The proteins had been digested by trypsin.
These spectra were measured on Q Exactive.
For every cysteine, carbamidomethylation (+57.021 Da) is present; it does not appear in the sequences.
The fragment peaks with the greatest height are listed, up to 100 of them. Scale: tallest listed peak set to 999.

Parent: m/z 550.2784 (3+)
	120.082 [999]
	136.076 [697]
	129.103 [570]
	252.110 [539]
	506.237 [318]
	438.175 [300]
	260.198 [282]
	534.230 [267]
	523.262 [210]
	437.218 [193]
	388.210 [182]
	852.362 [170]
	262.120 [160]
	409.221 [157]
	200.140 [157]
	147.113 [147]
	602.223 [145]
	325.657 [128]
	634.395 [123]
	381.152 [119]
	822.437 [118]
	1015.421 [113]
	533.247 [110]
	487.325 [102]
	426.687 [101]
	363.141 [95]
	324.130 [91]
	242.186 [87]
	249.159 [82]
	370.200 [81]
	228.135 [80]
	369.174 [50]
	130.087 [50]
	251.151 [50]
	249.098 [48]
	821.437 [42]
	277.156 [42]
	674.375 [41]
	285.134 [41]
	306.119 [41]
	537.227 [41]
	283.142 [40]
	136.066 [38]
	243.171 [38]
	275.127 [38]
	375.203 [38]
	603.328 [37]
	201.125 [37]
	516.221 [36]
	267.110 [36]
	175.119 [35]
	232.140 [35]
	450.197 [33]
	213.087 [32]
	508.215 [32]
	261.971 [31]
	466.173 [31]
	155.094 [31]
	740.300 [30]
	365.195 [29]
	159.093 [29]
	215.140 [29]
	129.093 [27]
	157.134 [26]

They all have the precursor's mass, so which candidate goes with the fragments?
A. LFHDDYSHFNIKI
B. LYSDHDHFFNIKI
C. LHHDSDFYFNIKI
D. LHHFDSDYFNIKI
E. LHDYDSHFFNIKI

D; LHHFDSDYFNIKI. Ion matches (b and y): 5 for A, 6 for B, 9 for C, 11 for D and 6 for E.

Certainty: very high
Peak annotations: imm F = 120.082 | imm Y = 136.076 | y2-H2O = 242.186 | y2-NH3 = 243.171 | b2 = 251.151 | y2 = 260.198 | b5^2 = 325.657 | b6^2 = 369.174 | b3-H2O = 370.200 | internal-FNI = 375.203 | b3 = 388.210 | b7^2 = 426.687 | y4 = 487.325 | b8^2 = 508.215 | y5 = 634.395 | b7 = 852.362 | b8 = 1015.421